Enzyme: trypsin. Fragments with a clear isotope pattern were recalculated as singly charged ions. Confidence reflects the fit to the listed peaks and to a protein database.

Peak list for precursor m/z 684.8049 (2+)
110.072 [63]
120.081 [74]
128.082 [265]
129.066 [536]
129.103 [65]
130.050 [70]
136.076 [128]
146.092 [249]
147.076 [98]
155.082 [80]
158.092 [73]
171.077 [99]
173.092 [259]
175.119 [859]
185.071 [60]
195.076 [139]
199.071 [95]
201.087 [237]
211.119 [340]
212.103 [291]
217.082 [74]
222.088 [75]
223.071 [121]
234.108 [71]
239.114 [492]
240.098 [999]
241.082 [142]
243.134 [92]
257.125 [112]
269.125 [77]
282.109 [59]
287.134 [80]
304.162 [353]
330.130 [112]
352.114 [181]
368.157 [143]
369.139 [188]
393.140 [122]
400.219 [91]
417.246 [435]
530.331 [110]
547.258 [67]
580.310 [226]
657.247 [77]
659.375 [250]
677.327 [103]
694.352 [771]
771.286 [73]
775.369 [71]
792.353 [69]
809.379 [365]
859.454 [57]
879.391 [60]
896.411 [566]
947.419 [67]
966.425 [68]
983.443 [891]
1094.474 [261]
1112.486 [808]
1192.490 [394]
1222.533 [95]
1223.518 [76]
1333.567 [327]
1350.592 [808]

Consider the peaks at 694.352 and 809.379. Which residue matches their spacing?
The difference is 115.027, which corresponds to aspartate (D), residue mass 115.027.

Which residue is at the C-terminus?
Arginine (R)

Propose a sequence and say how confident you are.
1) QQESSDNYLER | high

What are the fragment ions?
y(1) +R 175.119
y(2) +E 304.162
y(3) +L 417.246
y(4) +Y 580.310
y(5) +N 694.352
y(6) +D 809.379
y(7) +S 896.411
y(8) +S 983.443
y(9) +E 1112.486
b(2) +QQ 257.125
y(1)-NH3 158.092
y(2)-NH3 287.134
y(3)-NH3 400.219
y(5)-NH3 677.327
y(6)-NH3 792.353
y(7)-NH3 879.391
y(8)-NH3 966.425
y(9)-H2O 1094.474
y(10)-H2O 1222.533
y(10)-NH3 1223.518
b(2)-H2O 239.114
b(2)-NH3 240.098
b(3)-H2O 368.157
b(3)-NH3 369.139
b(6)-H2O 657.247
b(7)-H2O 771.286
internal-ES-H2O 199.071
internal-ES 217.082
internal-LE 243.134
internal-DNY 393.140
imm(Y) 136.076

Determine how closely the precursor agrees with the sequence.
Error -0.1 ppm vs. calculated m/z 684.8049.

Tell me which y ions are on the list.
y1, y2, y3, y4, y5, y6, y7, y8 and y9.